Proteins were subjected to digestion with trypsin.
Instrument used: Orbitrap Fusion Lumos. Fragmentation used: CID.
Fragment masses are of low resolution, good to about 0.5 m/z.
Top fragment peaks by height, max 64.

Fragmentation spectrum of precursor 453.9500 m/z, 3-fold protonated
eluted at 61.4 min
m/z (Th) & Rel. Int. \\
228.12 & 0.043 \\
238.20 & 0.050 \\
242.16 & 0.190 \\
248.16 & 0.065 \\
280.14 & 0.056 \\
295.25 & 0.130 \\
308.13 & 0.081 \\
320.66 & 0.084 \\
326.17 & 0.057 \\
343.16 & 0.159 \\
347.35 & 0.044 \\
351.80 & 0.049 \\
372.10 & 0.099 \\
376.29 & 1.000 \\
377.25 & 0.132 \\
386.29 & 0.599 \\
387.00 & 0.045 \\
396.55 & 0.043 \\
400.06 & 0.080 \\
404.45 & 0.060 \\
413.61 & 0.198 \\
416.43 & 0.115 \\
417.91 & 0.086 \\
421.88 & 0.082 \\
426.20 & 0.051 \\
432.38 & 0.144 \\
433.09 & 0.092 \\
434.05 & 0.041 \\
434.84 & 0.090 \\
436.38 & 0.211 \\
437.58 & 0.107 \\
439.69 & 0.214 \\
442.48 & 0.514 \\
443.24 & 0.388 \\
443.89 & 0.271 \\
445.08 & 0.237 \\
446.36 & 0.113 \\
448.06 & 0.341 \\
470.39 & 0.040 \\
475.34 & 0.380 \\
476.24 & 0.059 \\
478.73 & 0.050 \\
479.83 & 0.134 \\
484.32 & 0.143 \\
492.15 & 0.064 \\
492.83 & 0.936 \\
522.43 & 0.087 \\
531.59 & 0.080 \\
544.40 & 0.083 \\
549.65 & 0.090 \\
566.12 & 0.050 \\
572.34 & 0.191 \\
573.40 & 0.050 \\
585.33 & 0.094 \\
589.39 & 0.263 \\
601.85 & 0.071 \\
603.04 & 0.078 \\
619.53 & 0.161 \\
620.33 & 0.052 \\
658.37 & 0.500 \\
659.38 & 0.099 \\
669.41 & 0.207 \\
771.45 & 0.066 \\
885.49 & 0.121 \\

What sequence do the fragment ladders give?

With m/z 453.9500 and charge 3+, the precursor has a neutral mass of 1358.828 Da.

y ions, from the C-terminus, starting at water plus a proton (19.018):
y1 376.29: +357.27 = K(+229.16)
y2 475.34: +99.05 = V
y3 589.39: +114.05 = N
From: last y ion; to: whole peptide (MH+); difference: 770.45 = a gap that this step does not resolve

From the N-terminus, the b series, with one proton (1.007) as its origin:
b(n) 544.40: +543.39 = tentatively Q + W, after taking off the terminal +229.16, order unknown
b(n) 658.37: +113.97 = N
b(n) 771.45: +113.08 = L/I
b(n) 885.49: +114.04 = N
The whole peptide (MH+ - H2O) lies 456.33 above the last b ion, matching tentatively K(+229.16) + V, order unknown

Putting the steps together: [gap 543.39]NLNVK(+229.16). This is not a full sequence. I and L are not distinguished.

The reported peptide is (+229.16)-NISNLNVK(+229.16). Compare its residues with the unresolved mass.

543.39 Da is (+229.16)-NIS, whose residues add up to 543.322.
The whole peptide comes to 1358.829 Da, against 1358.828 measured.

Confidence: 0.99
Explained peaks:
mz,ion
376.29,y1
492.83,b7++
386.29,b5++
658.37,b4
475.34,y2
448.06,prec-H2O+++
589.39,y3
572.34,y3-NH3
377.25,y1 isotope
295.25,y3++
885.49,b6
659.38,b4 isotope
320.66,b4-H2O++
544.40,b3
771.45,b5
476.24,y2 isotope
573.40,y3-NH3 isotope
238.20,y2++
351.80,y4++